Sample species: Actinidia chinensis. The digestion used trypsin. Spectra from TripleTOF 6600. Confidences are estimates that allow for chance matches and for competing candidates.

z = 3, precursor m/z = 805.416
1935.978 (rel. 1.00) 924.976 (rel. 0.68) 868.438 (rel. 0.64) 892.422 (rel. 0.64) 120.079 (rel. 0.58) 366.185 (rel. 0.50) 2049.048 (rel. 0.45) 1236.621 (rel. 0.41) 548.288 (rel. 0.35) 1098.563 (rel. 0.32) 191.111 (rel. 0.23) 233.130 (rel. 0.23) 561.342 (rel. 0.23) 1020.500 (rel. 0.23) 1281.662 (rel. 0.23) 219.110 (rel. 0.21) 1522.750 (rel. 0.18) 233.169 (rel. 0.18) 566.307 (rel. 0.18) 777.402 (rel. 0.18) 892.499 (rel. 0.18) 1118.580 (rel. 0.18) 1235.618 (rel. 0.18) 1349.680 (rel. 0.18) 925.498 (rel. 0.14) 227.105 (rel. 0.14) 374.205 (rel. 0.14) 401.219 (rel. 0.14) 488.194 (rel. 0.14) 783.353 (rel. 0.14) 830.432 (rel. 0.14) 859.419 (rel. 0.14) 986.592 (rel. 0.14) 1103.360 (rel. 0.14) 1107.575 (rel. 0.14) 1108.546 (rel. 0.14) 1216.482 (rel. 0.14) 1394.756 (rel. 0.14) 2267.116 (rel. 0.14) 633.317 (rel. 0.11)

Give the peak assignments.
120.079 imm F
219.110 b2
366.185 b3
548.288 b5-18
561.342 y5
566.307 b5
777.402 y7
859.419 y15-18^2
868.438 y15^2
892.422 y8
892.499 b8
924.976 y16^2
1020.500 y9
1098.563 y19^2
1118.580 b10
1281.662 b11
1394.756 b12
1522.750 y13
1935.978 y17
2049.048 y18

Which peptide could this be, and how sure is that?
FAFLSLGRPEYLQDTDIVSSR, high